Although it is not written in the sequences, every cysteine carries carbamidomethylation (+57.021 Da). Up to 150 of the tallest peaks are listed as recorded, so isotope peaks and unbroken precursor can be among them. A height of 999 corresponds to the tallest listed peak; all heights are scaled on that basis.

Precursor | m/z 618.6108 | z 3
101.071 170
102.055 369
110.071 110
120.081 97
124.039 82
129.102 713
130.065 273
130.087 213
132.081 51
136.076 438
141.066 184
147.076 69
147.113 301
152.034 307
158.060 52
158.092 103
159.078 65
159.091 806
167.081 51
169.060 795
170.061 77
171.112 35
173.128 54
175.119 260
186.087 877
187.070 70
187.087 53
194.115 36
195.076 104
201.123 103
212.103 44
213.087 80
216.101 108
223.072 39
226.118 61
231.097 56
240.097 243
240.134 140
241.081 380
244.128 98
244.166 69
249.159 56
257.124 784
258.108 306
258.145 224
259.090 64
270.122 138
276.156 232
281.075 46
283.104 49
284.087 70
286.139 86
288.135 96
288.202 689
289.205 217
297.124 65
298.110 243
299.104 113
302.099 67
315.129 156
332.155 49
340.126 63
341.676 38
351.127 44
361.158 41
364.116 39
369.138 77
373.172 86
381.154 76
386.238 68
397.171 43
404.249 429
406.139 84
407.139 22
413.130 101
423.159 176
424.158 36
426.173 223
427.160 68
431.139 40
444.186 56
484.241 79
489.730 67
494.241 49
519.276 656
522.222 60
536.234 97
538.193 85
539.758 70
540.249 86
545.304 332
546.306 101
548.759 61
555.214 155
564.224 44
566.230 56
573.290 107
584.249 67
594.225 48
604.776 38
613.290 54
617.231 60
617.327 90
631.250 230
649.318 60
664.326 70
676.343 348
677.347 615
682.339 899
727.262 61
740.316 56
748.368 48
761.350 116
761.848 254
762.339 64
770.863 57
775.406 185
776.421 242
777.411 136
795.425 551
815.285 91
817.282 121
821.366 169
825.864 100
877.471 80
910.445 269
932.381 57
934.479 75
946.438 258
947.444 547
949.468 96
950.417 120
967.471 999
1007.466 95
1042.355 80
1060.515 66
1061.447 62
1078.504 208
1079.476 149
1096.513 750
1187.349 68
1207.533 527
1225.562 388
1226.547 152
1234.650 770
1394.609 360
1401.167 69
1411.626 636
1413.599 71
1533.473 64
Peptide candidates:
#1 GQEQWEEGDLYDKEK (99%)
Formula: C80H116N20O31 | Calculated monoisotopic mass: 1852.8115 Da | Error: -0.5 ppm | Share of listed intensity explained: 55% | Cleavages seen: 13 of 14 | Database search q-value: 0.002 | Protein: Titin (Ttn, A2ASS6) | Protein positions: 1691-1705 | Termini: one end was not made by the enzyme | Residues the ladder does not order: G1-Q2
Peak identities: 101.071 imm. Q, 102.055 imm. E, 129.102 y1-H2O, 130.087 y1-NH3, 136.076 imm. Y, 147.113 y1, 158.092 a2, 159.078 internal EG-CO, 159.091 imm. W, 169.060 b2-NH3, 186.087 b2, 187.070 internal EG, 194.115 y3-NH3(2+), 231.097 internal EE-CO, 240.097 internal QE-H2O, 241.081 internal EE-H2O, 244.128 internal DK, 258.108 internal QE, 258.145 y2-H2O, 259.090 internal EE, 276.156 y2, 284.087 internal EGD-H2O, 286.139 internal GDL, 302.099 internal EGD, 315.129 b3, 341.676 y5(2+), 373.172 internal DKE, 386.238 y3-H2O, 404.249 y3, 426.173 internal EQW-H2O, 431.139 internal EEGD, 444.186 internal EQW, 484.241 y8(2+), 519.276 y4, 536.234 internal YDKE, 539.758 y9-H2O(2+), 540.249 y9-NH3(2+), 548.759 y9(2+), 664.326 y5-H2O, 682.339 y5, 761.350 y12-H2O(2+), 777.411 y6-H2O, 795.425 y6, 825.864 y13-H2O(2+), 910.445 y7, 949.468 y8-H2O, 967.471 y8, 1078.504 y9-H2O, 1079.476 y9-NH3, 1096.513 y9, 1207.533 y10-H2O, 1225.562 y10, 1394.609 y11-NH3, 1411.626 y11

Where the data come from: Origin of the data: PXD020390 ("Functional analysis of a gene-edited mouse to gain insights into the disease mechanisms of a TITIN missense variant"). Organism of origin: Mus musculus. Sample conditions: material: heart. Proteins were cut into peptides with trypsin. Spectrometer: Q Exactive.